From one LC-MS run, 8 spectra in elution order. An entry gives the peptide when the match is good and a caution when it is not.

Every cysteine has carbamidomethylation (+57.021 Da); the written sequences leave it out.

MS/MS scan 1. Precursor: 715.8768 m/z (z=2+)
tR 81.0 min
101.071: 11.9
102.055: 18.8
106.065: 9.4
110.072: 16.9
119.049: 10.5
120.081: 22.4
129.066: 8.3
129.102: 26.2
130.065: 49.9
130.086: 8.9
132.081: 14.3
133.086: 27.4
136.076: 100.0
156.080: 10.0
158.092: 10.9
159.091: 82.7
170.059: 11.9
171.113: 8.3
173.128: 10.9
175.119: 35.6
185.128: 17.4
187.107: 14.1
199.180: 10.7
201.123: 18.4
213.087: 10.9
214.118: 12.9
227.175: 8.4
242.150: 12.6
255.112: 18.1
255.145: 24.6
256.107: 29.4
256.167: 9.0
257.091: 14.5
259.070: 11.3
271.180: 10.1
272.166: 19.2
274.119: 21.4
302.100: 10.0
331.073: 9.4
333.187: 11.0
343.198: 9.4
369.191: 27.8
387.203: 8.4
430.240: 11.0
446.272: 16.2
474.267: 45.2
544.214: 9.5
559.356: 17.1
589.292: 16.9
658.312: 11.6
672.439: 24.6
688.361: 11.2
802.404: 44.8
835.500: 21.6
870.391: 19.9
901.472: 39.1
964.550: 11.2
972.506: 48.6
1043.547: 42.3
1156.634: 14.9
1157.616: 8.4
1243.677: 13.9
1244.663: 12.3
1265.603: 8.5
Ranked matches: {"WSLAAVNVDTTPR as its M+1 isotope": 0.99}
Identified fragments:
  175.12 y1
  474.27 y4
  589.29 y5
  688.36 y6
  802.40 y7
  901.47 y8
  972.51 y9
  1043.55 y10
  1156.63 y11
  1243.68 y12
  274.12 b2
  387.20 b3
  158.09 y1-NH3
  255.15 y2-NH3
  256.11 b2-H2O
  369.19 b3-H2O
  171.11 int(AV)
  173.13 int(SL-CO)
  185.13 int(LA)
  201.12 int(SL)
  214.12 int(VN)
  242.15 int(AAV)
  256.17 int(LAA)
  343.20 int(SLAA)
  159.09 W immonium

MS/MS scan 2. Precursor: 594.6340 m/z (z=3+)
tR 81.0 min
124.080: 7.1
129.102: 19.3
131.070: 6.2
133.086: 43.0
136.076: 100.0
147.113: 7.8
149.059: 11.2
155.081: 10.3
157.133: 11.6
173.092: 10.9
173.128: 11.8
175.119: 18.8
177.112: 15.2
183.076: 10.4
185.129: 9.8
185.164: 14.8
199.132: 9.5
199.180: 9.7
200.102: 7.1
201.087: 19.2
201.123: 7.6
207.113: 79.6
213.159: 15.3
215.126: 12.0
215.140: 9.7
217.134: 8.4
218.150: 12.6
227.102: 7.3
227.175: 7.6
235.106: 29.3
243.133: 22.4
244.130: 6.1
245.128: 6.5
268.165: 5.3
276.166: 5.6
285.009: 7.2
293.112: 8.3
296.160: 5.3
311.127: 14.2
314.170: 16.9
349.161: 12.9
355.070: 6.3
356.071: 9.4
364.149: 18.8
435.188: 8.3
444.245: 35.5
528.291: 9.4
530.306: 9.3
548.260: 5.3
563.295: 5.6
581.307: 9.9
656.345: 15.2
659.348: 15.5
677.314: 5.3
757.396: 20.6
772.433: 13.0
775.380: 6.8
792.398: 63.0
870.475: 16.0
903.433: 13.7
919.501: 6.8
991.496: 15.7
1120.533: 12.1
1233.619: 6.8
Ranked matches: {"AYEAILEAQPNHPEAK as its M+1 isotope": 0.99}
Identified fragments:
  147.11 y1
  218.15 y2
  444.25 y4
  581.31 y5
  792.40 y7
  991.50 y9
  1120.53 y10
  1233.62 y11
  235.11 b2
  364.15 b3
  435.19 b4
  129.10 y1-H2O
  201.12 y2-NH3
  563.30 y5-H2O
  775.38 y7-NH3
  903.43 y8-NH3
  207.11 a2
  157.13 int(AI-CO)
  173.09 int(EA-CO)
  183.08 int(EA-H2O)
  185.13 int(AI)
  199.18 int(IL-CO)
  200.10 int(AQ)
  201.09 int(EA)
  215.14 int(LE-CO)
  227.10 int(PE)
  227.18 int(IL)
  243.13 int(LE)
  293.11 int(YE)
  296.16 int(EAI-H2O)
  314.17 int(EAI)
  349.16 int(PNH)
  136.08 Y immonium

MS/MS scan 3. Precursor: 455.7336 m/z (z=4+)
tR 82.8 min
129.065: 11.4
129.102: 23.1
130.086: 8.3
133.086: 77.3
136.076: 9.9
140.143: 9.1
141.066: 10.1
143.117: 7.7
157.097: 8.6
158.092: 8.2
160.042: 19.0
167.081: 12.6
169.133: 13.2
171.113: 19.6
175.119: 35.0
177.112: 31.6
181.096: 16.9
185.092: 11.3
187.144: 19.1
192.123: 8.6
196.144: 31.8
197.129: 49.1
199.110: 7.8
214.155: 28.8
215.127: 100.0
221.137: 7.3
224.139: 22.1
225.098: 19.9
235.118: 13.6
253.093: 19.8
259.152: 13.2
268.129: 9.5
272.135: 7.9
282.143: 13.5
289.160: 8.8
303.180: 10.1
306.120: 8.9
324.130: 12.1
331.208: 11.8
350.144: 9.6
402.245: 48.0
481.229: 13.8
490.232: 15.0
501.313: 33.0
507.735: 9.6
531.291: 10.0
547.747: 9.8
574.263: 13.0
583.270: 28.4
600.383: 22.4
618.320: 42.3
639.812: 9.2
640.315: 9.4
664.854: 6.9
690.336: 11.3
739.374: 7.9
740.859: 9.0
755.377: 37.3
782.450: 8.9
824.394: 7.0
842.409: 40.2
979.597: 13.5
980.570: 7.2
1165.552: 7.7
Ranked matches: {"QLPTTIADHSHSEINR as its M+1 isotope": 0.99}
Identified fragments:
  175.12 y1
  289.16 y2
  402.25 y3
  531.29 y4
  618.32 y5
  755.38 y6
  842.41 y7
  547.75 y9^2
  583.27 y10^2
  639.81 y11^2
  690.34 y12^2
  740.86 y13^2
  158.09 y1-NH3
  272.14 y2-NH3
  824.39 y7-H2O
  481.23 y8-H2O^2
  574.26 y10-H2O^2
  224.14 b2-H2O
  214.16 a2
  324.13 int(ADH)
  640.32 y11^2 iso1

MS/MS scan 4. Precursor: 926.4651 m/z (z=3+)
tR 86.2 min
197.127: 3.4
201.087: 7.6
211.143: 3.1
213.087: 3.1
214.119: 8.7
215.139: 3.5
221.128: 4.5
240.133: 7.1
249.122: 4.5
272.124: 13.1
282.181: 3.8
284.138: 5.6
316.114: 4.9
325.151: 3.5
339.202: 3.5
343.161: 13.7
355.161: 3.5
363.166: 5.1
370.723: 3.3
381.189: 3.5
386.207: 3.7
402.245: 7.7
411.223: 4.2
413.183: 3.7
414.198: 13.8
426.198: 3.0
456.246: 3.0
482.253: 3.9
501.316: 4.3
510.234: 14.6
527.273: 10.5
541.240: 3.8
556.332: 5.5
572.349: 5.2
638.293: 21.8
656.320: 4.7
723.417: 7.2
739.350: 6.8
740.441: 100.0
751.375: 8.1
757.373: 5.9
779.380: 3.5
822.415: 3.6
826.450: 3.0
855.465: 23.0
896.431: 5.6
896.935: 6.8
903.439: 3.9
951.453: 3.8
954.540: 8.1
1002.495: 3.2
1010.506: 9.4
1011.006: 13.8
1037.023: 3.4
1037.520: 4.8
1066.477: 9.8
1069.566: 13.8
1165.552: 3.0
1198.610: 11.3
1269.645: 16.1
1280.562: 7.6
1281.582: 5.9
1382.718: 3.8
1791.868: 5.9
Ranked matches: {"AAAEAIETPPWEQIAEDVDPAAVNLR as its M+1 isotope": 0.99}
Identified fragments:
  402.25 y3
  501.32 y4
  572.35 y5
  740.44 y7
  370.72 y7^2
  855.47 y8
  954.54 y9
  1069.57 y10
  1198.61 y11
  1269.65 y12
  1382.72 y13
  1010.51 y18^2
  214.12 b3
  343.16 b4
  414.20 b5
  527.27 b6
  656.32 b7
  757.37 b8
  723.42 y7-NH3
  325.15 b4-H2O
  739.35 b8-H2O
  201.09 int(AE)
  213.09 int(DP)
  240.13 int(PAA)
  272.12 int(AAE)
  284.14 int(PW)
  316.11 int(AED)
  339.20 int(PAAV)
  355.16 int(DPAA)
  381.19 int(PPW)
  413.18 int(PWE)
  510.23 int(PPWE)
  541.24 int(PWEQ)
  638.29 int(PPWEQ)
  751.38 int(PPWEQI)
  1011.01 y18^2 iso1

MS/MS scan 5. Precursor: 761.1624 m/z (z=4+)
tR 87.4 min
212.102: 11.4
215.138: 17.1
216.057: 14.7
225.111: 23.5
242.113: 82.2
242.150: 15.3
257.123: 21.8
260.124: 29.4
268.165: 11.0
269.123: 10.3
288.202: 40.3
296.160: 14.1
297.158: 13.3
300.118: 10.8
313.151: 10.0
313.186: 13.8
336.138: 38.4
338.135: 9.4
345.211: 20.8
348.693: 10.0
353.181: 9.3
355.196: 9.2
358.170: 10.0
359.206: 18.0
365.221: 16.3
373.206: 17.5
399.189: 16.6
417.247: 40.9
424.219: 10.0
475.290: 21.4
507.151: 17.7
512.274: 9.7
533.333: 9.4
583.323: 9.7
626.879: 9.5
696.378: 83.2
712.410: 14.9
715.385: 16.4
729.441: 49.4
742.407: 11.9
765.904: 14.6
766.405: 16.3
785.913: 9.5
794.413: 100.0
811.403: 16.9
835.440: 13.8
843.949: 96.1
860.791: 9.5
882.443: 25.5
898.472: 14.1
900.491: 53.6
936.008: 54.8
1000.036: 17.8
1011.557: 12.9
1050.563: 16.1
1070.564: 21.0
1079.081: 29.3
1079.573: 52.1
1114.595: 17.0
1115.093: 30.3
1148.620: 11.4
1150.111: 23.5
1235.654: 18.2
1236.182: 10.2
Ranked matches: {"STAIAQGLAAGTQAIVGTTYHLADGRVELR as its M+1 isotope": 0.99}
Identified fragments:
  288.20 y2
  417.25 y3
  729.44 y6
  365.22 y6^2
  583.32 y10^2
  715.39 y12^2
  765.90 y13^2
  794.41 y14^2
  843.95 y15^2
  900.49 y16^2
  936.01 y17^2
  1000.04 y18^2
  1050.56 y19^2
  1079.08 y20^2
  1114.60 y21^2
  1150.11 y22^2
  260.12 b3
  373.21 b4
  742.41 b8
  712.41 y6-NH3
  898.47 y8-NH3
  1011.56 y9-NH3
  1148.62 y10-NH3
  835.44 y15-NH3^2
  1070.56 y20-NH3^2
  242.11 b3-H2O
  355.20 b4-H2O
  345.21 a4
  242.15 int(GLA)
  257.12 int(AQG)
  313.19 int(IAQ)
  358.17 int(AGTQ)
  766.41 y13^2 iso1
  1079.57 y20^2 iso1
  1115.09 y21^2 iso1

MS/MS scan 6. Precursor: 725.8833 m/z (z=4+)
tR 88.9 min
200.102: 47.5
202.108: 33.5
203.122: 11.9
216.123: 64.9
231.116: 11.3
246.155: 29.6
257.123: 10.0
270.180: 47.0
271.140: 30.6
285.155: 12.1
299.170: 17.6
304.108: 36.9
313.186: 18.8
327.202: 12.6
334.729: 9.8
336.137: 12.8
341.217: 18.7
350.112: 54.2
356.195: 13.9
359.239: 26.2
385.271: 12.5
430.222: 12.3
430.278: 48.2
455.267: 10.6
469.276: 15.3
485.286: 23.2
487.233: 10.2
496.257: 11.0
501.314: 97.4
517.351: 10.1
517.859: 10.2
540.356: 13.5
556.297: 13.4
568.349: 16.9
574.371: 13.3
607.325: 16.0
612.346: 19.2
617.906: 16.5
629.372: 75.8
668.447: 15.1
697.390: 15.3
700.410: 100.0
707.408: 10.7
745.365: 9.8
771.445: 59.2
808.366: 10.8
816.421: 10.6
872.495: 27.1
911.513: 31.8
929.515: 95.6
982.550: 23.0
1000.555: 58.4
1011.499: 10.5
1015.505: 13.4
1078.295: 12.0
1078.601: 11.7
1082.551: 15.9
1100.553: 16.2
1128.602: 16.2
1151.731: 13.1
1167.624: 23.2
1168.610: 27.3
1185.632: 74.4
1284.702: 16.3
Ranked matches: {"GVIAQVESTGSALAAQMVGQAGTAAQAALAR as its M+2 isotope": 0.98}
Identified fragments:
  246.16 y2
  359.24 y3
  430.28 y4
  501.31 y5
  629.37 y6
  700.41 y7
  771.45 y8
  872.50 y9
  929.52 y10
  1000.56 y11
  1128.60 y12
  1185.63 y13
  270.18 b3
  341.22 b4
  469.28 b5
  568.35 b6
  697.39 b7
  1100.55 b12
  612.35 y6-NH3
  911.51 y10-H2O
  982.55 y11-H2O
  556.30 y12-NH3^2
  1167.62 y13-H2O
  1168.61 y13-NH3
  1011.50 b11-H2O
  1082.55 b12-H2O
  200.10 int(AQ)
  203.12 int(MV-CO)
  231.12 int(MV)
  257.12 int(GQA)
  271.14 int(AAQ)
  285.16 int(VGQ)
  299.17 int(AQV)
  313.19 int(IAQ)
  327.20 int(ALAA)
  356.20 int(VGQA)

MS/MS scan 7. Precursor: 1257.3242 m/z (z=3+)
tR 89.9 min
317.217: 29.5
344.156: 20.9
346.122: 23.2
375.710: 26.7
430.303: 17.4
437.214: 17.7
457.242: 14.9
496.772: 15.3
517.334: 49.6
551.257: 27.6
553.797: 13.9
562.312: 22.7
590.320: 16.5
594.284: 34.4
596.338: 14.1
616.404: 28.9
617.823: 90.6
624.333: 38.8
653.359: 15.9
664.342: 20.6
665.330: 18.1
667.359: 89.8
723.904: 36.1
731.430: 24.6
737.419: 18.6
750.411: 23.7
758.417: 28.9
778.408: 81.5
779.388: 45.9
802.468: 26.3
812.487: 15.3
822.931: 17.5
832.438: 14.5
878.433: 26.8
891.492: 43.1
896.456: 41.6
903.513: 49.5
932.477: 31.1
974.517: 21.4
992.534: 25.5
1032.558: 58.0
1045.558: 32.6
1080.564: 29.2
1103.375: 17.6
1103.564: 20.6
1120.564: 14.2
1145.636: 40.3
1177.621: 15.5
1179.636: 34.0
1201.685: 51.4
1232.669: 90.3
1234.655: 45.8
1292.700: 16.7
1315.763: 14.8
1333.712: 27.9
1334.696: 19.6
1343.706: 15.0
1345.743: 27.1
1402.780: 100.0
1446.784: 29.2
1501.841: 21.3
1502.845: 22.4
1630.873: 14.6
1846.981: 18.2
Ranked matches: {"FFAAPGTWTVRALSSAGNGNVTVAPTGAGIHEVDVKVA as its M+2 isotope": 0.60}
Identified fragments:
  317.22 y3
  1345.74 y28^2
  437.21 b4
  878.43 b8
  1234.66 b11
  617.82 b11^2
  832.44 b16^2
  1103.56 b22^2
  992.53 y9-NH3
  496.77 y9-NH3^2
  1177.62 y12-NH3
  1446.78 y15-NH3

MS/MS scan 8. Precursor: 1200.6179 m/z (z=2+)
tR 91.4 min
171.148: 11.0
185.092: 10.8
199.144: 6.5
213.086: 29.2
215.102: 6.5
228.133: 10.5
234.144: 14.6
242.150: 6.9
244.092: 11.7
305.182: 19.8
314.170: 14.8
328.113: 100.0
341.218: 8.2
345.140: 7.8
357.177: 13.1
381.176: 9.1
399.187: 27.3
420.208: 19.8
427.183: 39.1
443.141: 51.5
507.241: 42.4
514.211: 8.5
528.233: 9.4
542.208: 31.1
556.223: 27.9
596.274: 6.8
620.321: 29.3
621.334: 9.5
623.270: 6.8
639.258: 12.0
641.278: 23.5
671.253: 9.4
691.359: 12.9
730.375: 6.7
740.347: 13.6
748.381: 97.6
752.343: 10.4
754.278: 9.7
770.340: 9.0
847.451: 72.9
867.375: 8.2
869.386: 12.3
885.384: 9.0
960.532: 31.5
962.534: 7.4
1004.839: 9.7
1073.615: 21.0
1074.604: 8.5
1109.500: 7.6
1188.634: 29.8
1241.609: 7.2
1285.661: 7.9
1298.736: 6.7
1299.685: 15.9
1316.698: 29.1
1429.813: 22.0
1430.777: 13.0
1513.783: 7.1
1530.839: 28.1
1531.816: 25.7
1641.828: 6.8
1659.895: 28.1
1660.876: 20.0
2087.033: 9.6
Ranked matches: {"VVDPDDVETLQDLIVGALSDASK as its M+1 isotope": 0.98}
Identified fragments:
  234.14 y2
  305.18 y3
  420.21 y4
  507.24 y5
  620.32 y6
  691.36 y7
  748.38 y8
  847.45 y9
  960.53 y10
  1073.62 y11
  1188.63 y12
  1316.70 y13
  1530.84 y15
  1659.90 y16
  199.14 b2
  314.17 b3
  641.28 b6
  740.35 b7
  869.39 b8
  730.38 y8-H2O
  1299.69 y13-NH3
  623.27 b6-H2O
  171.15 a2
  185.09 int(DP-CO)
  213.09 int(DP)
  215.10 int(VD)
  228.13 int(VGA)
  242.15 int(LQ)
  244.09 int(QD)
  328.11 int(DPD)
  341.22 int(IVGA)
  357.18 int(LQD)
  427.18 int(VDPD)
  443.14 int(DPDD)
  556.22 int(PDDVE)

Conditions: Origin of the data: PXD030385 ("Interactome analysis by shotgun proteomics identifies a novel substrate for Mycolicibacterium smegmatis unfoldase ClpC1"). Source organism: Mycolicibacterium smegmatis MC2 155. Interactome of the ClpC1 unfoldase in Mycolicibacterium smegmatis was profiled by co-immunoprecipitation of FLAG-tagged ClpC1 constructs and LC-MS/MS. Constructs were wild type, a Walker B trap mutant, the N-terminal domain only and the core without the N-terminal domain, with an empty-vector control, in biological triplicates. Digestion: trypsin. The instrument in this experiment was Q Exactive.